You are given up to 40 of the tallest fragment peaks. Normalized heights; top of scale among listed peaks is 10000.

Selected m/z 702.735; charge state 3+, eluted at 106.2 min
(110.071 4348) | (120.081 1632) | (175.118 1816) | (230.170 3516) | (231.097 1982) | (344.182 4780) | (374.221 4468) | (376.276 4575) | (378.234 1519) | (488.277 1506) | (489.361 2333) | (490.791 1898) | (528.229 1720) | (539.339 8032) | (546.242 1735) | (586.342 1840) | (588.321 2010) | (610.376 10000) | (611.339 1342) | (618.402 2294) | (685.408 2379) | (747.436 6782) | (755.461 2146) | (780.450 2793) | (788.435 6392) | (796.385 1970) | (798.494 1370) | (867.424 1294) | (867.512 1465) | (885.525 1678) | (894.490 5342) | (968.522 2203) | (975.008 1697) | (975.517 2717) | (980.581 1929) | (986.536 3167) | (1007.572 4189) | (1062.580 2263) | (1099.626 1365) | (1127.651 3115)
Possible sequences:
1. [+229.1629]-EQTLSPTIINGLHNIAR, probability 90%
Mods: a TMT 6/10/11-plex tag on the N-terminus | Formula: C89[13C]4H157N26[15N]O28 | Theoretical neutral mass: 2105.1796 Da | Matched intensity: 31% | Cleavages seen: 7 of 16 | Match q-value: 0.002 | Source protein: Protein transport protein Sec31A (SEC31A, A0ABI7YAX8) | Organism: Felis catus
Peaks accounted for: imm H = 110.071; y1 = 175.118; intact tag = 230.170; b3 = 588.321; y7 = 780.450; b5 = 788.435; y8 = 894.490; b7-H2O = 968.522; b7 = 986.536; y9 = 1007.572; b8 = 1099.626
Probable co-eluting peptide: [+229.1629]-VEQVLSLEPQHELK[+229.1629] (3+, m/z 703.08): y1 = 376.276; y2 = 489.361; b3 = 586.342; y3 = 618.402; b4 = 685.408; y4 = 755.461; b5 = 798.494; b6 = 885.525; b8 = 1127.651

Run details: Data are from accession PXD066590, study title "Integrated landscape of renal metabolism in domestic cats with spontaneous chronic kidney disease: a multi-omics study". The sample was taken from Felis catus. Conditions of this sample: material: kidney medulla. Proteins were proteolysed with trypsin. Instrument used: Orbitrap Fusion Lumos.